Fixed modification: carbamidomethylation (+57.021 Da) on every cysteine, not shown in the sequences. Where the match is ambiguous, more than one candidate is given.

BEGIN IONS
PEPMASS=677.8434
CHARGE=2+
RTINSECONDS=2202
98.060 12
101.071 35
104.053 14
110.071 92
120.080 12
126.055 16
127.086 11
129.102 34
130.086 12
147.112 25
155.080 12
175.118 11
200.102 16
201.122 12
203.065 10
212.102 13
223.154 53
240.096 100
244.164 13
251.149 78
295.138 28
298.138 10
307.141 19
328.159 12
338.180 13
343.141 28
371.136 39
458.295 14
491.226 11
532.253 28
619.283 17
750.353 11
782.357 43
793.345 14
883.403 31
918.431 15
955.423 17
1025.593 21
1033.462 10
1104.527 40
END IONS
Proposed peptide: HLSVGLESPQCK (prob. 0.99)
Chemical formula: C57H95N17O19S
Monoisotopic mass: 1353.6711 Da
Mass error: +0.9 ppm
Explained intensity: 46%
Observed mass: 1353.672 Da
Assigned peaks: imm Q 101.071, imm H 110.071, y1-H2O 129.102, y1-NH3 130.086, y1 147.112, a2 223.154, b2 251.149, y2 307.141, b3 338.180, y4 532.253, y5 619.283, y8 918.431, y10 1104.527

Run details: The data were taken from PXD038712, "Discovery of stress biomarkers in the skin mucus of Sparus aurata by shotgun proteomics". Sampled organism(s): Sparus aurata. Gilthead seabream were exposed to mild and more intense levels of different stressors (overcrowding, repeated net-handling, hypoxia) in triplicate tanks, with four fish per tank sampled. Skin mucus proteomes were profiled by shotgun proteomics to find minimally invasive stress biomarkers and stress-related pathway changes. Recorded for this sample: material: skin mucus; treatment: hypoxia. enzyme=trypsin. The spectra were recorded on Q Exactive.